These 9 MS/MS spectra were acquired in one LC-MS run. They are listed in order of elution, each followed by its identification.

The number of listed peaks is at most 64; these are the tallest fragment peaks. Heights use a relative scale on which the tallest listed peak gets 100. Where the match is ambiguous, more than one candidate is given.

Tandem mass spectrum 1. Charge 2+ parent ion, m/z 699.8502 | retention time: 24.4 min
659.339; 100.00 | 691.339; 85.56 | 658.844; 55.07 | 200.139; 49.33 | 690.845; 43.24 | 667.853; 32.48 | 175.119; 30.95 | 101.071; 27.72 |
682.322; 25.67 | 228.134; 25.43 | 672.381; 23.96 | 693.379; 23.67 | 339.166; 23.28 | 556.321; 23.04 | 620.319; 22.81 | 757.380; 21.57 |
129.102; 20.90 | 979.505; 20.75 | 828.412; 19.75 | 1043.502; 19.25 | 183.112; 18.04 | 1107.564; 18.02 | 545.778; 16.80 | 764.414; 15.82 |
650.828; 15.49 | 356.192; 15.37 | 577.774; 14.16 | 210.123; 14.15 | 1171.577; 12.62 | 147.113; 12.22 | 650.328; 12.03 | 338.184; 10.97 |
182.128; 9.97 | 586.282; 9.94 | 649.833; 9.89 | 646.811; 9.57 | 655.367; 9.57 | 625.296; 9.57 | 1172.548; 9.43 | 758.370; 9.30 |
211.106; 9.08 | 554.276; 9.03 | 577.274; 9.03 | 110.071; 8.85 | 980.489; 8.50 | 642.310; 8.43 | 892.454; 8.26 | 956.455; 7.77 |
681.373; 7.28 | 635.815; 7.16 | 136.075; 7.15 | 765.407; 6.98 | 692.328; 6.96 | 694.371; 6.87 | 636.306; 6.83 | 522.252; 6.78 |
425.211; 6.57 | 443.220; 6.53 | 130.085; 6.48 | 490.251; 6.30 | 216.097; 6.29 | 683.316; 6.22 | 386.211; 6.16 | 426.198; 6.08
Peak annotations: a1 (101.071) | imm H (110.071) | y1 (175.119) | a2 (200.139) | b2-H2O (210.123) | b2-NH3 (211.106) | internal QS (216.097) | b2 (228.134) | b3-H2O (338.184) | b3-NH3 (339.166) | b3 (356.192) | y3-CH4SO (386.211) | b4-H2O (425.211) | b4-NH3 (426.198) | b4 (443.220) | y9++ (522.252) | y5-CH4SO (556.321) | y10-H2O++ (577.274) | y10-NH3++ (577.774) | y10++ (586.282) | y5 (620.319) | b6-NH3 (625.296) | y11++ (635.815) | b6 (642.310) | precursor-H2O++ (690.845) | precursor-NH3++ (691.339) | y6-CH4SO (693.379) | y6 (757.380) | y7-CH4SO (764.414) | y7 (828.412) | y8 (956.455) | y9-CH4SO (979.505) | y9 (1043.502) | y10-CH4SO (1107.564) | y10 (1171.577)
First choice: QVQSQAHGLQM[+15.9949]R, probability 0.99
Mass error: +1.8 ppm
Intensity explained: 58%

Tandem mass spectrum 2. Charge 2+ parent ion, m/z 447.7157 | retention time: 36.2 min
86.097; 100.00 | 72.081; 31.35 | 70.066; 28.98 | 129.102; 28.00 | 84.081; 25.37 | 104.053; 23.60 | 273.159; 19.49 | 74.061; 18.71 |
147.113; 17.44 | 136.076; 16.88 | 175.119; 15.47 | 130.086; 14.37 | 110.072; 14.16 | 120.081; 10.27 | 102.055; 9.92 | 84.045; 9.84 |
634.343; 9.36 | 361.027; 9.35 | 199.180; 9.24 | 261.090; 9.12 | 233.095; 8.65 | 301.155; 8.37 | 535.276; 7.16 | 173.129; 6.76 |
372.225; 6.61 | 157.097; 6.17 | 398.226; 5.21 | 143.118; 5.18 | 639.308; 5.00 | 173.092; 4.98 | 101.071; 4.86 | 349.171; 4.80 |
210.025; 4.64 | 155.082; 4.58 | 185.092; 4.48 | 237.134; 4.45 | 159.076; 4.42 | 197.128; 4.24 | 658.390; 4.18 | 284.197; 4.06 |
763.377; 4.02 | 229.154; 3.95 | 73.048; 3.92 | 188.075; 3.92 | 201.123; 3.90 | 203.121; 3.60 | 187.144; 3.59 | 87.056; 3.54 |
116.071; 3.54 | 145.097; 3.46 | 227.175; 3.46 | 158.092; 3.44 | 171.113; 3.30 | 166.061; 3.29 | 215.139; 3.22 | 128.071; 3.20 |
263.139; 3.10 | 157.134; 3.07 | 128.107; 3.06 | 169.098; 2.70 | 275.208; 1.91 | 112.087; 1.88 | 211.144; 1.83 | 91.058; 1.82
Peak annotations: imm V (72.081) | imm E-H2O (84.045) | imm K-NH3 (84.081) | imm E (102.055) | imm M (104.053) | y1-H2O (129.102) | y1-NH3 (130.086) | y1 (147.113) | a2 (233.095) | b2 (261.090) | y3 (349.171) | y5 (535.276) | y6 (634.343) | y7 (763.377)
First choice: MEVSVSDK, probability 0.99
Mass error: +0.5 ppm
Intensity explained: 33%

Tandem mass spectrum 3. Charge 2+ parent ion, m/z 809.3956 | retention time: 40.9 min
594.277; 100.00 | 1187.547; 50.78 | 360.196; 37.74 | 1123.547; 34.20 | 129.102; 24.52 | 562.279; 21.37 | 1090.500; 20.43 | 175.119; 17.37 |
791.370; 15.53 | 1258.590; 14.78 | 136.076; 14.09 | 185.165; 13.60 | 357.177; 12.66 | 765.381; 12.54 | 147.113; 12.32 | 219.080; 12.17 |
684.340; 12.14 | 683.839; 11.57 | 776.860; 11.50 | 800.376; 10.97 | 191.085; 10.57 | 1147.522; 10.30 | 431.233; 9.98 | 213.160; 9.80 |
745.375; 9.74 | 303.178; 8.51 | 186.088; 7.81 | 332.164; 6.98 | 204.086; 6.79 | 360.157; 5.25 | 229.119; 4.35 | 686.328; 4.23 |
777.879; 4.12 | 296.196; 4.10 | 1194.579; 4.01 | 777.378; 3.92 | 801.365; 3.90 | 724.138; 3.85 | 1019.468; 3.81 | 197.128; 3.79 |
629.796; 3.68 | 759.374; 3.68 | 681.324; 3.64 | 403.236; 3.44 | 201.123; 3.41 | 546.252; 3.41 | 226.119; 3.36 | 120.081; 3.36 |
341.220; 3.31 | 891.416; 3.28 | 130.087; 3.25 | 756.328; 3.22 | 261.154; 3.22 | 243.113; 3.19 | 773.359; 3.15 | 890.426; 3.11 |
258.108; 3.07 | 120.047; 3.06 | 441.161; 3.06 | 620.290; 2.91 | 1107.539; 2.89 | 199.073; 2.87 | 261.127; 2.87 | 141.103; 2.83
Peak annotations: y1 (175.119) | a2 (185.165) | internal M[+15.9949]A-CO (191.085) | b2 (213.160) | internal M[+15.9949]A (219.080) | internal EQ (258.108) | internal LM[+15.9949] (261.127) | b3-CH4SO (296.196) | y2 (303.178) | internal LM[+15.9949]A (332.164) | b3 (360.196) | a4 (403.236) | b4 (431.233) | y10-CH4SO++ (562.279) | y10++ (594.277) | y11++ (629.796) | y6 (759.374) | y9 (1090.500) | y10-CH4SO (1123.547) | y10 (1187.547) | y11-CH4SO (1194.579) | y11 (1258.590)
First choice: VLM[+15.9949]APPSM[+15.9949]VNNEQR, probability 0.99
Mass error: +7.2 ppm
Intensity explained: 59%

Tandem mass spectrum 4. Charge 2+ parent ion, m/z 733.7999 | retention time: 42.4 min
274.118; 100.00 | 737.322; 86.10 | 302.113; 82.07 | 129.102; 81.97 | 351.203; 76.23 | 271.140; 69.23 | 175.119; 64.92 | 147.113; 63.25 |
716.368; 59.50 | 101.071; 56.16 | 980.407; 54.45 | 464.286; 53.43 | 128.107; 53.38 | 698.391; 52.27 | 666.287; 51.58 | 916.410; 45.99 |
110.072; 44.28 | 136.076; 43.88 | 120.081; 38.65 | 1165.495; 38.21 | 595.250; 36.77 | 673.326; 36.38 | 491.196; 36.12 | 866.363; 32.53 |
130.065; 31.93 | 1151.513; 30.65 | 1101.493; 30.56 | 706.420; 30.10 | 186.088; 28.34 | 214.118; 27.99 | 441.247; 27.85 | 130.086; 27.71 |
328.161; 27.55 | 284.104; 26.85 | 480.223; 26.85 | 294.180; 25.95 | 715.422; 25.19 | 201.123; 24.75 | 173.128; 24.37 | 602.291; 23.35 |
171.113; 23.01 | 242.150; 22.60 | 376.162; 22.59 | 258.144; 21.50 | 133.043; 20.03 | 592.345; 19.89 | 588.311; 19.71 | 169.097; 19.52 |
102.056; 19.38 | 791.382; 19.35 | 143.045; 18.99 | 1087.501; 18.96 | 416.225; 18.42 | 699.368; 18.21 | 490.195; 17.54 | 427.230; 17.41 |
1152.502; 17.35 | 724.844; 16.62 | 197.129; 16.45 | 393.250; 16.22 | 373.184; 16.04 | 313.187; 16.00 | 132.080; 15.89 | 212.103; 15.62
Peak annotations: imm Q (101.071) | imm E (102.056) | y1 (175.119) | a2 (274.118) | b2-H2O (284.104) | b2 (302.113) | y4-CH4SO (416.225) | y4 (480.223) | y5 (595.250) | y6-CH4SO (602.291) | y6 (666.287) | y7-CH4SO (673.326) | y7 (737.322) | y8 (866.363) | y9-CH4SO (916.410) | y9 (980.407) | y11-CH4SO (1101.493) | y11 (1165.495)
First choice: DWGQNEAADAM[+15.9949]SR, probability 0.99
Mass error: -2.7 ppm
Intensity explained: 37%

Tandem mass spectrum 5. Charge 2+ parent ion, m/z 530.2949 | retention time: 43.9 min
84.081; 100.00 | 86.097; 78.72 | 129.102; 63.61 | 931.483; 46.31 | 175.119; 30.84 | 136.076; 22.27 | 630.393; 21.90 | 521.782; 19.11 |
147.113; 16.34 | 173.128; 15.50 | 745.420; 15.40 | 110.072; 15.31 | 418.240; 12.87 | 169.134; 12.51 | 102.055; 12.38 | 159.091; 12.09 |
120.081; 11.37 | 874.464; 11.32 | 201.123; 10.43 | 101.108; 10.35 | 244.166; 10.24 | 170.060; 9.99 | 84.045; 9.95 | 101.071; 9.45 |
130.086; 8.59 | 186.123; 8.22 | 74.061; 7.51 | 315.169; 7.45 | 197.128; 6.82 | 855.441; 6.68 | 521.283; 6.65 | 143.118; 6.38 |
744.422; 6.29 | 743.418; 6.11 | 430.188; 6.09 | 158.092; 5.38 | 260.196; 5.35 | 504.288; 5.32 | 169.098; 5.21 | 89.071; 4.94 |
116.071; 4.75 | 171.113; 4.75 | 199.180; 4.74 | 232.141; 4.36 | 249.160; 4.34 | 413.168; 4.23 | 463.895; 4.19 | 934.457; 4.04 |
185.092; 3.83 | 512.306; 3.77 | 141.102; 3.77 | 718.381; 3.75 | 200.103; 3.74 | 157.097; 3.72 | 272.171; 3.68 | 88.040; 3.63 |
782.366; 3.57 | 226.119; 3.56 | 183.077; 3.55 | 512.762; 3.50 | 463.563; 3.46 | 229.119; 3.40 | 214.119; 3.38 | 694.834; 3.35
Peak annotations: imm E-H2O (84.045) | imm K-NH3 (84.081) | imm L/I (86.097) | imm D (88.040) | a1 (101.108) | imm E (102.055) | y1-NH3 (158.092) | b2-NH3 (169.098) | y1 (175.119) | b2 (186.123) | b3 (315.169) | b4-NH3 (413.168) | y4 (418.240) | b4 (430.188) | precursor-H2O++ (521.283) | precursor-NH3++ (521.782) | y6 (630.393) | y7 (745.420) | y8 (874.464) | y9 (931.483)
First choice: KGEDVLGSVR, probability 0.99
Mass error: +3.0 ppm
Intensity explained: 54%

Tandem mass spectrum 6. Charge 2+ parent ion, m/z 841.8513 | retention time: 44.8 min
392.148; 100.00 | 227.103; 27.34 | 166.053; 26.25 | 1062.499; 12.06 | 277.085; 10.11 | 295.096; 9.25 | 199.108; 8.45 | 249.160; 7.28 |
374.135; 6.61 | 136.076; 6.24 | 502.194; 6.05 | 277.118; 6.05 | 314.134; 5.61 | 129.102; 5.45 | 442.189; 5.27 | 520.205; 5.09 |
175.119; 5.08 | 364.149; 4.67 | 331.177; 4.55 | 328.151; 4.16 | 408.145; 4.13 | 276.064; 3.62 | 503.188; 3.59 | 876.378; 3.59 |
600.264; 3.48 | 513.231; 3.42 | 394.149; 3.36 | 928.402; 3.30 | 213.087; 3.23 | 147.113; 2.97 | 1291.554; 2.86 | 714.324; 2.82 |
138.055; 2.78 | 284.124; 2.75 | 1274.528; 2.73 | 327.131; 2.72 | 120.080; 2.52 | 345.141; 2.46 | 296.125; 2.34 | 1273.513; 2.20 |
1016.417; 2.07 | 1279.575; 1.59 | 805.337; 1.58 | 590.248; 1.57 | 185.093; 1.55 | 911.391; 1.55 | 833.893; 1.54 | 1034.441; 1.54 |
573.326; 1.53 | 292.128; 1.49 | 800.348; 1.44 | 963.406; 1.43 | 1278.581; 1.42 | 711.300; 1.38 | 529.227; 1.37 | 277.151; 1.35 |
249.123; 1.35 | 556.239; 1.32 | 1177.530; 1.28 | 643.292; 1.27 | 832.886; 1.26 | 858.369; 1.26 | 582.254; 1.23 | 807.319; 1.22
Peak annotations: imm F (120.080) | y1 (166.053) | internal SP (185.093) | internal PE-CO (199.108) | internal PE (227.103) | a2 (249.123) | y2-H2O (277.085) | b2 (277.118) | y2 (295.096) | internal ESP-H2O (296.125) | internal ESP (314.134) | internal ESQ-H2O (327.131) | y3-CH4SO (328.151) | internal ESQ (345.141) | b3 (364.149) | y3-H2O (374.135) | y3 (392.148) | y4-H2O (502.194) | internal PESQA (513.231) | y4 (520.205) | b5 (590.248) | internal PESQAS (600.264) | b7 (805.337) | y7 (807.319) | b8-H2O (858.369) | b8 (876.378) | b9 (963.406) | b10 (1034.441) | b12-NH3 (1274.528) | b12 (1291.554)
First choice: FESPESQASAEQPEM[+15.9949], probability 0.99
Mass error: +6.1 ppm
Intensity explained: 71%

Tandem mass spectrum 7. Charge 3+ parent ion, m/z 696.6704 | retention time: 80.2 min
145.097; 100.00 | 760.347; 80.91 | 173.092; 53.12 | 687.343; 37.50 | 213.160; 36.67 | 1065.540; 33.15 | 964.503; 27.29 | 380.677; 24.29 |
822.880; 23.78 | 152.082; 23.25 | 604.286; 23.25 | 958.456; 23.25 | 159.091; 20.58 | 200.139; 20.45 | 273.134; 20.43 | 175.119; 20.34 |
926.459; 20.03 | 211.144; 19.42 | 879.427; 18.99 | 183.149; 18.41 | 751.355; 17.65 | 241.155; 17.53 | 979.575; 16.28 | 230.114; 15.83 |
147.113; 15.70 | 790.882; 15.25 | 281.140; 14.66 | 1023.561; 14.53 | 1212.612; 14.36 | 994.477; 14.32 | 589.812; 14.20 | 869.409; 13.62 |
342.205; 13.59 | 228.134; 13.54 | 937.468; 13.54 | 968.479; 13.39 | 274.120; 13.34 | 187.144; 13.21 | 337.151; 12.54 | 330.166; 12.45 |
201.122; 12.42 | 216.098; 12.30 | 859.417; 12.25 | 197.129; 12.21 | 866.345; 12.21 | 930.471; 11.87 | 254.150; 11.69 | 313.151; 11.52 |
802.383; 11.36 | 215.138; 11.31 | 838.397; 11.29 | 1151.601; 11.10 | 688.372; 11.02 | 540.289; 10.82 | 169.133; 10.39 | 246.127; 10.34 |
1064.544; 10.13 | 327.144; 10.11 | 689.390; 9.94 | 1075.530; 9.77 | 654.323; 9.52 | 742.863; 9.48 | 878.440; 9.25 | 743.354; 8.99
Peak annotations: a2 (145.097) | b2 (173.092) | y1 (175.119) | b3 (230.114) | b4-H2O (313.151) | y5-CH4SO (540.289) | b13++ (742.863) | y6 (751.355) | y13-CH4SO++ (790.882) | y7-CH4SO (802.383) | y13++ (822.880) | y14++ (879.427) | y16-CH4SO++ (926.459) | y16++ (958.456) | y8 (994.477)
First choice: TAGTIC[+57.0215]LETFKDFPQM[+15.9949]GR, probability 0.99
Mass error: +3.7 ppm
Intensity explained: 31%

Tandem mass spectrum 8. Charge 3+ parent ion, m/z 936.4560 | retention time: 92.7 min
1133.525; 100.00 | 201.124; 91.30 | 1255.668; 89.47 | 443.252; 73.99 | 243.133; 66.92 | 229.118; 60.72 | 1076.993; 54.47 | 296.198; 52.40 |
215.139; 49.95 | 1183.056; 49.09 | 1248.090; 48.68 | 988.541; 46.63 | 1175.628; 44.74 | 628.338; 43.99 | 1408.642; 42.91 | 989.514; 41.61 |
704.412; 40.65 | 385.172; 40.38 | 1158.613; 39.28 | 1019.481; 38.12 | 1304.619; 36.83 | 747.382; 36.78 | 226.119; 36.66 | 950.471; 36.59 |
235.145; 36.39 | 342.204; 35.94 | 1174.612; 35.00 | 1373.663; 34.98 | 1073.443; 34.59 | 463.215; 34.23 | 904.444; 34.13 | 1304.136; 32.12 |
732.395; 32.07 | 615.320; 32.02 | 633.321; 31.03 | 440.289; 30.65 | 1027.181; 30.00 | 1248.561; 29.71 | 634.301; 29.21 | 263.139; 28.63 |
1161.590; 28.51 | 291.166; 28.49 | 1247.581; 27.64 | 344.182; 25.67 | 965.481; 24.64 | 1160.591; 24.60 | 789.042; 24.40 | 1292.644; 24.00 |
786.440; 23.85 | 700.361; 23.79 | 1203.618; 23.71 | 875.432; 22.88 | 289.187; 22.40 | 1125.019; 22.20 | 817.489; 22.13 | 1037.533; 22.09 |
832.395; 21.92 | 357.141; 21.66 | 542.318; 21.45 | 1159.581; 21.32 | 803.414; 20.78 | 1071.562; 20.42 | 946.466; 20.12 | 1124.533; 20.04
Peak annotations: b2 (201.124) | y3 (291.166) | b3-H2O (296.198) | internal LEV (342.204) | internal TLE (344.182) | b4 (443.252) | y5 (463.215) | b5 (542.318) | y16++ (904.444) | y18++ (1019.481) | y10 (1073.443) | y19++ (1076.993) | y20-H2O++ (1124.533) | y20-NH3++ (1125.019) | y20++ (1133.525) | y21++ (1183.056) | y22++ (1247.581) | y22++ 13C (1248.090) | y23++ (1304.136)
First choice: VTLEVIDTEHLEELLHKDDDGDGSK, probability 0.90
Mass error: -1.7 ppm
Intensity explained: 35%
Likely interfering peptide: RVYATILNAGTNTDGFKEQGVTFPSGDIQEQLIR [z=4] - b6 (704.412) | b7 (817.489) | y10 (1158.613) | y11 (1255.668)

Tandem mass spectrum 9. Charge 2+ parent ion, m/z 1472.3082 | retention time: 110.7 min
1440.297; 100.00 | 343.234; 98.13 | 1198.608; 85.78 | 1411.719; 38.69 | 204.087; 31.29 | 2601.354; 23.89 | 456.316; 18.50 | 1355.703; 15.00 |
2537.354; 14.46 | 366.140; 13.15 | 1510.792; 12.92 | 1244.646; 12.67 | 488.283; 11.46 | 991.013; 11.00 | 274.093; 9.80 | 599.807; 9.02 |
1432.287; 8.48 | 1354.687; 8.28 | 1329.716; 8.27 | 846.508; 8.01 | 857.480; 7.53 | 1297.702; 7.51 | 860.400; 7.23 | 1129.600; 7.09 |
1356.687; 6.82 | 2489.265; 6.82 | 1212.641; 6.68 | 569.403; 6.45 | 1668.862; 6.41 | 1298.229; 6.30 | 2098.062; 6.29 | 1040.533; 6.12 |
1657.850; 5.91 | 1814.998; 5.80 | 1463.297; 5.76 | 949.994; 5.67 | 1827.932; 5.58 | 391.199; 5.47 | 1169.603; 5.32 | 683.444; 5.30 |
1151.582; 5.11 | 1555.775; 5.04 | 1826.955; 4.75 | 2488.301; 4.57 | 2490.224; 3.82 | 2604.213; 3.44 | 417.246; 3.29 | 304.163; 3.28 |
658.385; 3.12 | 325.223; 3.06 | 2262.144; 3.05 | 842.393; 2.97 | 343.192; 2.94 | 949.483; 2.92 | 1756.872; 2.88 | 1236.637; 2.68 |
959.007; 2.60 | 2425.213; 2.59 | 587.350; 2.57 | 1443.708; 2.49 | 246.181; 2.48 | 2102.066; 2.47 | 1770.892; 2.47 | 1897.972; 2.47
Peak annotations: y2 (246.181) | y3-H2O (325.223) | y3 (343.234) | internal YNL (391.199) | y4 (456.316) | y5 (569.403) | y6 (683.444) | y7 (846.508) | b18++ (949.483) | b19-H2O++ (991.013) | b20-H2O++ (1040.533) | b10 (1129.600) | b23++ (1244.646) | y24++ (1329.716) | b12 (1355.703) | precursor-CH4SO++ (1440.297) | precursor-H2O++ (1463.297) | b14 (1555.775) | b15 (1668.862) | y17 (1814.998) | b17 (1826.955) | b18 (1897.972) | b20 (2098.062) | b23 (2488.301) | b24-CH4SO (2537.354) | b24 (2601.354)
First choice: AVDQSVLLM[+15.9949]RPEAELSAATVYNLLPVK, probability 0.99
Mass error: +7.9 ppm
Intensity explained: 53%

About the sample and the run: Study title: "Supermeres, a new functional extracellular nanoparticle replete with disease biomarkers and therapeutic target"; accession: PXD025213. The sample analysed here came from Homo sapiens. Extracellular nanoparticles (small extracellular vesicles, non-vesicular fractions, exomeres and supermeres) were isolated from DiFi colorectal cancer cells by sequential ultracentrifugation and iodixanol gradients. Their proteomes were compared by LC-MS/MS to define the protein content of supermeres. Ultracentrifugation and iodixanol gradient isolation, RIPA lysis, SDS-PAGE gel run-in, in-gel trypsin digestion, C18 nanoLC 180 min gradient, Q Exactive Plus data-dependent MS/MS. The enzyme used for digestion was trypsin. The spectra come from Q Exactive Plus, and fragmentation was by HCD.